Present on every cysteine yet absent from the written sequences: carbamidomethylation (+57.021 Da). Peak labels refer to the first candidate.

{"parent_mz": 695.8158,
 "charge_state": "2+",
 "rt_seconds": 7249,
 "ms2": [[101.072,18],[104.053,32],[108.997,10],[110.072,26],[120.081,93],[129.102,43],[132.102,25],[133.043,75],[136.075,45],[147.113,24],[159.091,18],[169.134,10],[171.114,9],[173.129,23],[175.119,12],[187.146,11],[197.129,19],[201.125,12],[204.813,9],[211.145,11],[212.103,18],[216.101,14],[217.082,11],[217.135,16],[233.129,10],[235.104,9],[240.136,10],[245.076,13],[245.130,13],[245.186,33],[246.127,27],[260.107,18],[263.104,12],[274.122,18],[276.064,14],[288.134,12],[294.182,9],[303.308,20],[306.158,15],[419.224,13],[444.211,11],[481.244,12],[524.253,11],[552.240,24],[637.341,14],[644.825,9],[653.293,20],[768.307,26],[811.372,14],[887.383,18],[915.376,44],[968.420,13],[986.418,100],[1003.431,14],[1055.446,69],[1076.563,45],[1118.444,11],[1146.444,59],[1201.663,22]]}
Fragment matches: 132.102 = y1 +L; 245.186 = y2 +L; 245.076 = b2 +DE; 552.240 = b5 +GLH; 653.293 = b6 +T; 768.307 = b7 +D; 915.376 = b8 +F; 986.418 = b9 +A; 1146.444 = b10 +C; 968.420 = b9-H2O; 217.082 = a2; 887.383 = a8; 110.072 = immonium H; 120.081 = immonium F; 133.043 = immonium C(cam)
Top hit: DEGLHTDFACLL
Estimated confidence: 99%
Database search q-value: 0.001
Protein match: Ribonucleotide-diphosphate reductase subunit (RNR21, Q5A0L0)
Observed mass: 1389.617 Da
Specificity: one end was not made by the enzyme
Order taken from the database: D1-E2, G3-H5

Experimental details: The sample was digested using trypsin. Spectra were acquired by HCD fragmentation.